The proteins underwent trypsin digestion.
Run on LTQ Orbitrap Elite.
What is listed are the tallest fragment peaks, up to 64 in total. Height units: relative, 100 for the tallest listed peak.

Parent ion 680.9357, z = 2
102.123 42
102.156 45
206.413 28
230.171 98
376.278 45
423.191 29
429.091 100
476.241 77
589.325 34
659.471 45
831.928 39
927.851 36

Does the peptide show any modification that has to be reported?
Yes, it carries a TMT 6/10/11-plex tag on the N-terminus and a TMT 6/10/11-plex tag on K8.

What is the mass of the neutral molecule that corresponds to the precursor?
1359.857 Da, where the mass equals 2 times (m/z − 1.00728).

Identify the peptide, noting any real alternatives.
(tmt)-MDLIGLLK(tmt)
Match probability: 0.98

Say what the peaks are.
{"cleaved tag": 230.17, "b2": 476.24, "y4": 659.47, "y1": 376.28, "b3": 589.33}